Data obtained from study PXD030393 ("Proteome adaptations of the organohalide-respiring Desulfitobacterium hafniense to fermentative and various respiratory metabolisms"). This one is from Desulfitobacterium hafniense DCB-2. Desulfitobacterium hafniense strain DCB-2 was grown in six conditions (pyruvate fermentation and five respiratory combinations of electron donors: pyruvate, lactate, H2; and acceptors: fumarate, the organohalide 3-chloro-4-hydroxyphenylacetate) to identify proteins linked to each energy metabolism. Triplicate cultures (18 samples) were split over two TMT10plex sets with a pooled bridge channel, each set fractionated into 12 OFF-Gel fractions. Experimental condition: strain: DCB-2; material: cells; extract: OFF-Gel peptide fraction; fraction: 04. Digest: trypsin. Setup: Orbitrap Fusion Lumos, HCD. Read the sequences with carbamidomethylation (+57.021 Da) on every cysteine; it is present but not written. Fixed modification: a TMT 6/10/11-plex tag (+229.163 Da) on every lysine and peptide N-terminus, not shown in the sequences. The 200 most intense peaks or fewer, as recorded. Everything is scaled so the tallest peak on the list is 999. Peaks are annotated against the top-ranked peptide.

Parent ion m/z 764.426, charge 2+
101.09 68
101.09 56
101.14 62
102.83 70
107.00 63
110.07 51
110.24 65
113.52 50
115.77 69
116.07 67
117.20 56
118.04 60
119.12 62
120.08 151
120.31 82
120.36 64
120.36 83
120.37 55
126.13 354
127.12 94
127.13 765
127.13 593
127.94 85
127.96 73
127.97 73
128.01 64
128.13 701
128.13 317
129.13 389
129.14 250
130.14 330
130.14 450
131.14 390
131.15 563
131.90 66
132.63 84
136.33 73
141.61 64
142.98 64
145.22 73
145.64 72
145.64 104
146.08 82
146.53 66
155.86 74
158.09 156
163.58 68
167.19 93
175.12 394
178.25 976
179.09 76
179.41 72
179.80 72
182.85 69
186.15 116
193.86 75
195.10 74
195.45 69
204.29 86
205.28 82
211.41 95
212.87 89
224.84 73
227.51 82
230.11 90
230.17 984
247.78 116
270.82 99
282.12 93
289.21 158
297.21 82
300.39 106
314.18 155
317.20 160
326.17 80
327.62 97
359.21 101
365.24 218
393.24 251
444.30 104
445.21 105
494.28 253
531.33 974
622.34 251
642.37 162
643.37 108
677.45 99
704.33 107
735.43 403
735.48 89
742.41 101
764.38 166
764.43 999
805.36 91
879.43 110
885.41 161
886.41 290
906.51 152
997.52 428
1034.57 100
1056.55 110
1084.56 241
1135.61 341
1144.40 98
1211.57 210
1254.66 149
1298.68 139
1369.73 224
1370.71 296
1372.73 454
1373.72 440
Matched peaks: 175.12 [y1 +R]; 444.30 [y4 +IGV]; 531.33 [y5 +S]; 906.51 [y8 +LFD]; 1034.57 [y9 +Q]; 1135.61 [y10 +T]; 393.24 [b1 +Y]; 494.28 [b2 +T]; 622.34 [b3 +Q]; 735.43 [b4 +L]; 997.52 [b6 +FD]; 1084.56 [b7 +S]; 1254.66 [b9 +IG]; 158.09 [y1-NH3]; 314.18 [y3-NH3]; 365.24 [a1]; 1056.55 [a7]; 764.43 [p^2+]; 120.08 [F immonium]; 230.17 [whole tag]; 126.13 [reporter]; 127.12 [reporter]; 127.13 [reporter]; 127.13 [reporter]; 128.13 [reporter]; 128.13 [reporter]; 129.13 [reporter]; 129.14 [reporter]; 130.14 [reporter]; 130.14 [reporter]; 131.14 [reporter]; 131.15 [reporter]
Likeliest peptide: YTQLFDSIGVR, probability 99%
Formula: C67[13C]4H111N16[15N]O20 | Protein match: Uncharacterized protein (Dhaf_0623, B8FV43) | Protein positions: 328-338 | Organism: Desulfitobacterium hafniense | Measured neutral mass: 1526.837 Da | Residues whose order the peaks leave open: F5-D6, I8-G9